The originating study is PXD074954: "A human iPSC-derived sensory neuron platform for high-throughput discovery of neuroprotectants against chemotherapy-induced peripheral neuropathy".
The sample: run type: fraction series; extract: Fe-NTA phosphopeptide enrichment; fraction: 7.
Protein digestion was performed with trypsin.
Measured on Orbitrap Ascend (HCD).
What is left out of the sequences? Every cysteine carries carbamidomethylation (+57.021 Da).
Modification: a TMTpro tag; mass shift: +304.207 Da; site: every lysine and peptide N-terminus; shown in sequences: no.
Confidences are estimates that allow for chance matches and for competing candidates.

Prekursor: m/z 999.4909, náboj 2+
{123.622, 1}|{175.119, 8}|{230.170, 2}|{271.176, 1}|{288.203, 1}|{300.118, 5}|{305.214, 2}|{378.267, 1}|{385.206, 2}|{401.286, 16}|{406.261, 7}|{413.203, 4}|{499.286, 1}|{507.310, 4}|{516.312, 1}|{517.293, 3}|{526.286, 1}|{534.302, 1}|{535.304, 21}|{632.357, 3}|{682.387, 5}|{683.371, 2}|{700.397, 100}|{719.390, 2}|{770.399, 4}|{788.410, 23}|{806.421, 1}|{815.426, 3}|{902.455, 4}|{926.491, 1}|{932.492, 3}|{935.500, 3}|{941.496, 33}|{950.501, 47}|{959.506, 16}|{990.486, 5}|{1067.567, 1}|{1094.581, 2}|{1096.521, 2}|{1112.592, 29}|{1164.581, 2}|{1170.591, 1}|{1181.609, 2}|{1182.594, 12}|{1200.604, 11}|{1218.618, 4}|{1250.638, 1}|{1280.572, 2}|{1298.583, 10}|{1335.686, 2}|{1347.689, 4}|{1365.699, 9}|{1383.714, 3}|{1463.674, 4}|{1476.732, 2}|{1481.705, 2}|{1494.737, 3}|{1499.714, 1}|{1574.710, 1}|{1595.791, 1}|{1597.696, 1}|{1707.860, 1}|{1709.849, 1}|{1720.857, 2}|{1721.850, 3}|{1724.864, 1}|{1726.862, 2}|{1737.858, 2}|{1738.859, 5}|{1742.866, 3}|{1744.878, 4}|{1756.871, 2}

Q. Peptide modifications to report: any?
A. Yes, the following: phosphorylation on S5.

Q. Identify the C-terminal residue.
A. R = arginine.

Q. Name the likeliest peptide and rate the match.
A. TEPSS(ph)PLSDPSDIIR
Confidence: 99%

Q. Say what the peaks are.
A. y1 = 175.119, y2-NH3 = 271.176, y2 = 288.203, internal SDP = 300.118, tag ion = 305.214, a1 = 378.267, y3 = 401.286, b1 = 406.261, internal PLSD = 413.203, y4-NH3 = 499.286, a2 = 507.310, y4 = 516.312, b2-H2O = 517.293, internal PSDII = 526.286, b2 = 535.304, b3 = 632.357, y6-H2O = 682.387, y6-NH3 = 683.371, y6 = 700.397, b4 = 719.390, b5-H3PO4 = 788.410, y7 = 815.426, y8 = 902.455, parent-H3PO4++ = 950.501, parent-H2O++ = 990.486, y10-H2O = 1094.581, b7 = 1096.521, y10 = 1112.592, y11-H3PO4 = 1181.609, b9-H3PO4 = 1200.604, b9-H2O = 1280.572, b9 = 1298.583, y13-H3PO4 = 1365.699, y13 = 1463.674, y14-H3PO4 = 1494.737, b12-H3PO4 = 1499.714, y14-H2O = 1574.710, b12 = 1597.696

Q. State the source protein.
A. Zinc finger and BTB domain-containing protein 21 (ZBTB21, Q9ULJ3), residues 431 to 445.

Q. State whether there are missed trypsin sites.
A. It has none.

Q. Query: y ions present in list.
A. y1, y2, y3, y4, y6, y7, y8, y10 and y13.

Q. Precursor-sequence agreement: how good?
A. theoretical_mz=999.4912; error=-0.3 ppm.